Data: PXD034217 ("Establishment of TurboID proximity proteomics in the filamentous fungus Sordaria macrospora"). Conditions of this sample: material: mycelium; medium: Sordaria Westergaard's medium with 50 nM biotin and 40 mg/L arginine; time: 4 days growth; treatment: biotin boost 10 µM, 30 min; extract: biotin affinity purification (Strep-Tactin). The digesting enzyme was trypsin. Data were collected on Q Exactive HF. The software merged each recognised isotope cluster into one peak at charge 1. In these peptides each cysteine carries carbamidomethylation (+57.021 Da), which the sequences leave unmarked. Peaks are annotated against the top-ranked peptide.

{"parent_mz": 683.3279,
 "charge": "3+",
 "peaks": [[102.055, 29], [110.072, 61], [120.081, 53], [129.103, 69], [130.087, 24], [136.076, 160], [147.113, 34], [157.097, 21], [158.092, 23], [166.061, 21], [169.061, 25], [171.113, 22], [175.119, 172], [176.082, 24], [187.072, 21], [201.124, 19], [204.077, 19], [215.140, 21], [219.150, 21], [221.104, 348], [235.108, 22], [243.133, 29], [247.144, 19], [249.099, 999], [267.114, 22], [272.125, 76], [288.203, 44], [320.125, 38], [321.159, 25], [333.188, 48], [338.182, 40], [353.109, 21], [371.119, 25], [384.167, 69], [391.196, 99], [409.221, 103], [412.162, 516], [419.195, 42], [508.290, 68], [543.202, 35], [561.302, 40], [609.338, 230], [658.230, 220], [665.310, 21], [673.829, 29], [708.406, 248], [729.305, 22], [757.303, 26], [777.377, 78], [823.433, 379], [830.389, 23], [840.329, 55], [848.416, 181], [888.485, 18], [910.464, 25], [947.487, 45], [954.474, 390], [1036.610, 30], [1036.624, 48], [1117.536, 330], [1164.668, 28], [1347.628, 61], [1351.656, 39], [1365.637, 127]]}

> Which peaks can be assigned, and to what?
immonium E at 102.06; immonium H at 110.07; immonium Y at 136.08; y1-NH3 at 158.09; y1 at 175.12; y2-NH3 at 321.16; y2 at 338.18; y3 at 409.22; y4 at 508.29; y5 at 609.34; y6 at 708.41; y7 at 823.43; y8 at 954.47; y9 at 1117.54; y11-NH3 at 1365.64

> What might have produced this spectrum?
VDEHGKQHYMDVTVAYR (0.99)